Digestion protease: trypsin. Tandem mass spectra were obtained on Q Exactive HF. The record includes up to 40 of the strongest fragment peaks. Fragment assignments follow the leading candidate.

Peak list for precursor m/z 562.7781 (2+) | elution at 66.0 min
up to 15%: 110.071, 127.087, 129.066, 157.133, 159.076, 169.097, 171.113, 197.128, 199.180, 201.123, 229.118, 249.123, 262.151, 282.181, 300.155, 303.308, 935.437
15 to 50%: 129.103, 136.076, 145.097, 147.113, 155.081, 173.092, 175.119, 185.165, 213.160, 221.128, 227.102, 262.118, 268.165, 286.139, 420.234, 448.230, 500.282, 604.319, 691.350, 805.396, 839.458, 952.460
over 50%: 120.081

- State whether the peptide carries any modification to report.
  No reportable modification.

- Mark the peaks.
  120.08 imm(F) | 145.10 a2 | 155.08 b2-H2O | 173.09 b2 | 175.12 y1 | 221.13 internal TF-CO | 249.12 internal TF | 262.12 internal FN | 262.15 y2 | 448.23 y3 | 604.32 y5 | 691.35 y6 | 805.40 y7 | 935.44 y8-NH3 | 952.46 y8

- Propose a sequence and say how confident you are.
  ATFNSGVWSR, high